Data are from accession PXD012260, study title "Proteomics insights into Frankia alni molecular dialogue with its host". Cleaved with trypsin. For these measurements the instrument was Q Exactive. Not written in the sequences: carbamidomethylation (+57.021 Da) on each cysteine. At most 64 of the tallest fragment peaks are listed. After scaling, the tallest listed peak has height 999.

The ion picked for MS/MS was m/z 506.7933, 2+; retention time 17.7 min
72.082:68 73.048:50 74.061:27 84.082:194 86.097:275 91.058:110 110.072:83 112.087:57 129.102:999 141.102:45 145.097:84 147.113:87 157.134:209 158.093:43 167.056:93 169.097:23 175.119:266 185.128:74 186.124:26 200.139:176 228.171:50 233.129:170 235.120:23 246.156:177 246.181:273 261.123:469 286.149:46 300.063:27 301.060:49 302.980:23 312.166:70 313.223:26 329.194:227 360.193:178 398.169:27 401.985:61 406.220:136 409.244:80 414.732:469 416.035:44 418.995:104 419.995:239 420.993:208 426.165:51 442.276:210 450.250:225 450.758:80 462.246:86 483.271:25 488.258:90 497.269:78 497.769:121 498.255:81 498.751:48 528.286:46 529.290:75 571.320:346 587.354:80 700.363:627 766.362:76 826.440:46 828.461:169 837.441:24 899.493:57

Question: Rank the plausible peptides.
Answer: LAKEELPGR - almost certain

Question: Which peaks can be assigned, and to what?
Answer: 84.08 = imm(K-NH3); 86.10 = imm(L/I); 112.09 = imm(R-NH3); 157.13 = a2; 158.09 = y1-NH3; 175.12 = y1; 185.13 = b2; 312.17 = y3-NH3; 313.22 = b3; 329.19 = y3; 406.22 = y7-NH3++; 414.73 = y7++; 442.28 = y4; 450.25 = y8++; 571.32 = y5; 700.36 = y6; 828.46 = y7; 899.49 = y8

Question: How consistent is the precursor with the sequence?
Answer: Against the calculated m/z of 506.7929, the error is +0.7 ppm.